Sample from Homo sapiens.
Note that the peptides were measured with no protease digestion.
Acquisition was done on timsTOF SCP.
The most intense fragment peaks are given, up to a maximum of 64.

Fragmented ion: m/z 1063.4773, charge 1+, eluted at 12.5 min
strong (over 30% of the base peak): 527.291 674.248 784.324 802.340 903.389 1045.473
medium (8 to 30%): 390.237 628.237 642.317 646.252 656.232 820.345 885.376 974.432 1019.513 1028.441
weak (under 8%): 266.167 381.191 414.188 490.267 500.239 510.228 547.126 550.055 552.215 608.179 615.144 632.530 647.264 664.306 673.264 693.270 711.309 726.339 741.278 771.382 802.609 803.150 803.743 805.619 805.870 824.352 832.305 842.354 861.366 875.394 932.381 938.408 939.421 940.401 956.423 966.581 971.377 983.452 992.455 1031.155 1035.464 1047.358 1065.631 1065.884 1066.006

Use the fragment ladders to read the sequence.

From precursor m/z 1063.4773 and charge 1+, the neutral mass comes to 1062.470 Da.

y series from the C-terminal end, starting value H2O + H+ (19.018):
y? 390.237: +371.219 = a stretch that the mass alone does not identify
y? 527.291: +137.054 = H
y? 642.317: +115.026 = D
Intact peptide (MH+) less the final y ion: 421.16 = a stretch that the mass alone does not identify

b series from the N-terminal end, starting value H+ (1.007):
b? 674.248: +673.241 = a stretch that the mass alone does not identify
b? 802.340: +128.092 = K
b? 903.389: +101.049 = T
b? 974.432: +71.043 = A
Difference between MH+ less water and the last b ion: 71.03 = A

Putting the steps together: <gap 421.16>DHKTAA. This is not a full sequence.

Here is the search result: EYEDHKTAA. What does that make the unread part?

421.16: EYE, 421.149 by calculation
The peptide's calculated mass is 1062.462 Da.

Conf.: confident
Peak identities:
m/z 802.340: b6
m/z 903.389: b7
m/z 784.324: b6-H2O
m/z 674.248: b5
m/z 527.291: y5
m/z 1045.473: precursor-H2O
m/z 656.232: b5-H2O
m/z 390.237: y4
m/z 974.432: b8
m/z 885.376: b7-H2O
m/z 642.317: y6
m/z 646.252: a5
m/z 771.382: y7
m/z 510.228: int. EDHK
m/z 381.191: int. DHK
m/z 956.423: b8-H2O
m/z 875.394: a7
m/z 266.167: int. HK
m/z 647.264: a5 M+1